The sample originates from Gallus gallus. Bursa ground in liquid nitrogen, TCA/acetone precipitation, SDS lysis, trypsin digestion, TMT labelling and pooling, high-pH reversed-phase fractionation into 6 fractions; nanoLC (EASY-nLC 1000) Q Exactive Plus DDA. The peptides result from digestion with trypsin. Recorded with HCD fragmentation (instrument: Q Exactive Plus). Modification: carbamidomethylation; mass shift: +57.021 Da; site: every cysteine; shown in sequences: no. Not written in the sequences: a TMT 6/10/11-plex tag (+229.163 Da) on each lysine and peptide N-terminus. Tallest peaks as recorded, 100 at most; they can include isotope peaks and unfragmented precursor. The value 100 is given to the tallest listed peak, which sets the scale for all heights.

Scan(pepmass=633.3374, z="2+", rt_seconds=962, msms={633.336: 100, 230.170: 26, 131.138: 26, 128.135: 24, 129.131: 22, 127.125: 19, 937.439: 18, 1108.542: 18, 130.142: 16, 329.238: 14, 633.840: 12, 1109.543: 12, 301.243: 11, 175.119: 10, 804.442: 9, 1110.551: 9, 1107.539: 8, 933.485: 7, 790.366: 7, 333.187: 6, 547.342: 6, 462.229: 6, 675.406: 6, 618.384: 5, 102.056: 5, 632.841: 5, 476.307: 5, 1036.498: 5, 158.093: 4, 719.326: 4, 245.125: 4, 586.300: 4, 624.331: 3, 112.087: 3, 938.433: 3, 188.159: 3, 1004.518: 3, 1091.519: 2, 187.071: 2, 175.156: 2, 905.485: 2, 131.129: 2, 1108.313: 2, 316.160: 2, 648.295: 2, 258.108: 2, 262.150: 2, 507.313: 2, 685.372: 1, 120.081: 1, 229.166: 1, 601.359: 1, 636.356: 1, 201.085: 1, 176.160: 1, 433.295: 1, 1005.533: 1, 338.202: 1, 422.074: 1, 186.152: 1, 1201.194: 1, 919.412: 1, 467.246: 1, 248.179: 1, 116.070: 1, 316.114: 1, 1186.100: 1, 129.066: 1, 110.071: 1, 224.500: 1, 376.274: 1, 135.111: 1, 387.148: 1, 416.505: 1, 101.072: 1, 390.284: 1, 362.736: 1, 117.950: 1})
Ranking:
1) VFAAGEEASR [99%]
Mods: only the fixed ones | Calculated mass: 1264.6615 Da | Intensity explained: 80% | Bonds covered: 9 of 9 | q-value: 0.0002 | Neutral mass: 1264.660 Da | Stretches of unproven order: none
Explained peaks: 175.119 is y1; 262.150 is y2; 333.187 is y3; 462.229 is y4; 648.295 is y6; 719.326 is y7; 790.366 is y8; 937.439 is y9; 329.238 is b1; 476.307 is b2; 547.342 is b3; 618.384 is b4; 675.406 is b5; 804.442 is b6; 933.485 is b7; 1004.518 is b8; 158.093 is y1-NH3; 245.125 is y2-NH3; 316.160 is y3-NH3; 301.243 is a1; 905.485 is a7; 624.331 is precursor-H2O^2; 633.336 is precursor^2; 101.072 is internal AG-CO; 129.066 is internal AG; 187.071 is internal GE; 201.085 is internal EA; 258.108 is internal AGE; 316.114 is internal GEE; 387.148 is internal AGEE; 102.056 is immonium E; 112.087 is immonium R-NH3; 120.081 is immonium F; 230.170 is whole tag; 127.125 is tag reporter; 128.135 is tag reporter; 129.131 is tag reporter; 130.142 is tag reporter; 131.138 is tag reporter; 633.840 is precursor^2 iso1